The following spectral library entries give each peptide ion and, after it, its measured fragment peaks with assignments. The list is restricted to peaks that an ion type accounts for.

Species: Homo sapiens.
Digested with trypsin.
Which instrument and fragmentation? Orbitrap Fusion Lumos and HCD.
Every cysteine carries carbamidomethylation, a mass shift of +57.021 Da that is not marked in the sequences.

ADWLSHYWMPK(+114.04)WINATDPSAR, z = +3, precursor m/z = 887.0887
159.092 24 imm. W
340.198 18 int. PK(+114.04)
373.150 23 b3
430.242 100 y4
526.279 16 int. PK(+114.04)W
646.314 39 y6
717.362 24 y7
735.377 43 y12^2
831.395 81 y8
873.392 28 b7
944.475 54 y9
1031.480 22 a8
1059.468 58 b8
1130.563 57 y10
1190.510 100 b9
1469.755 18 y12
Match probability: 99%

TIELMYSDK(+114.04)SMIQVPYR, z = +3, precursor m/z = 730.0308
175.118 7 y1
187.144 100 a2
215.139 40 b2
243.134 8 int. IE
344.183 21 b3
435.236 65 y3
457.267 7 b4
534.307 22 y4
589.292 7 b9-18^2
662.363 45 y5
719.369 5 y11^2
775.449 23 y6
800.896 9 y12^2
906.486 19 y7
993.523 34 y8
1437.714 16 y11
1438.714 18 y11+i
Match probability: 99%